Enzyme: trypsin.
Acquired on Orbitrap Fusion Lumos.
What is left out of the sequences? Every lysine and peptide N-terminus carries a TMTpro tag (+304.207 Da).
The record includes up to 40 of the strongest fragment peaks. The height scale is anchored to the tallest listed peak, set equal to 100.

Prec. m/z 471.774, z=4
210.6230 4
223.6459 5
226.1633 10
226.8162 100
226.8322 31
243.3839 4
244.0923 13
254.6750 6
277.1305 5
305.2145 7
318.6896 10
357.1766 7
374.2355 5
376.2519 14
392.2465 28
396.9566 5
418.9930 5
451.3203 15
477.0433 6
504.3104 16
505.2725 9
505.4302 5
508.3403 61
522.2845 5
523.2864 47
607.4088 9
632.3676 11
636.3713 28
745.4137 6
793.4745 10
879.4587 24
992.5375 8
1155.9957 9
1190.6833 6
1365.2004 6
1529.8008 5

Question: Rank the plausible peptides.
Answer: SMIQDLVGEVGK (confident)

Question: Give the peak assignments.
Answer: [(226.16, "y1²⁺"), (244.09, "internal-QD"), (254.68, "y2²⁺"), (305.21, "whole tag"), (357.18, "internal-IQD"), (392.25, "b1"), (451.32, "y1"), (505.27, "b2-H2O"), (508.34, "y2"), (523.29, "b2"), (607.41, "y3"), (636.37, "b3"), (793.47, "y5"), (879.46, "b5"), (992.54, "b6")]

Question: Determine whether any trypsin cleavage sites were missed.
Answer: No, none.

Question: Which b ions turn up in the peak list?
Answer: b1, b2, b3, b5 and b6.

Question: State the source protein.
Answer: Acetylornithine/succinyldiaminopimelate aminotransferase (argD, Q6MRF9), residues 17 to 28.

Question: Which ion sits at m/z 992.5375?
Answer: It is b6 at m/z 992.5375: the first 6 residues (SMIQDL), charge 1+.